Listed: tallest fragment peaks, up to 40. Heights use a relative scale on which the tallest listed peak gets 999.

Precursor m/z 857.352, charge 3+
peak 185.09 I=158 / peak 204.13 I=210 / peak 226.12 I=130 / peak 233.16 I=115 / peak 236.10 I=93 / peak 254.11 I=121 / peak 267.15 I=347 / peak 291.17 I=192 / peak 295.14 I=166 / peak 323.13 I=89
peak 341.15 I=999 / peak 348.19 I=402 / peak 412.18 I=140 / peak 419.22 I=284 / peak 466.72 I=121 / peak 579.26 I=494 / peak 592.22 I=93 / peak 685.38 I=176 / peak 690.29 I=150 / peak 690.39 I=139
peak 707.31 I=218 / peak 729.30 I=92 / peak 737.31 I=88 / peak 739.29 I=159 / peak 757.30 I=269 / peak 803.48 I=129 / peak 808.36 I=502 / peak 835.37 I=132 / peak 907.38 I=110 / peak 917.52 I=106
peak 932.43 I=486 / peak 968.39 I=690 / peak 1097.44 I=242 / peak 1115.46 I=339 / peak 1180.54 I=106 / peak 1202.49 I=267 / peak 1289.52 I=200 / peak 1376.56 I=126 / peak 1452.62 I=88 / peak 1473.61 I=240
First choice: FFSSGC[+57.0215]APGADPSSSFC[+57.0215]TQC[+57.0215]AGSGK
ID confidence: 99%
Modified residues: carbamidomethylation on C6, carbamidomethylation on C17 and carbamidomethylation on C20
Monoisotopic mass: 2569.0308 Da
Cleavages seen: 15 of 24
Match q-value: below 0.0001
Precursor neutral mass: 2569.034 Da
Order not fixed by the main ion series: S3-A7, P8-D11, G24-K25
Fragment assignments: 185.09: int PS, 204.13: y2, 226.12: int APG, 267.15: a2, 291.17: y3, 295.14: b2, 341.15: int PGAD, 348.19: y4, 419.22: y5, 579.26: y6, 690.29: y7-NH3, 707.31: y7, 729.30: a7, 737.31: y14²⁺, 739.29: b7-H2O, 757.30: b7, 808.36: y8, 907.38: y18²⁺, 968.39: y9, 1097.44: b11, 1115.46: y10, 1202.49: y11, 1289.52: y12, 1376.56: y13, 1473.61: y14

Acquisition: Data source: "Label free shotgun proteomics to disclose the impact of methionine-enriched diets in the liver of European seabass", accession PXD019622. The sample material stems from Dicentrarchus labrax. Recorded for this sample: material: liver; time: 85 days of feeding. The digestion used trypsin. Instrument = Q Exactive.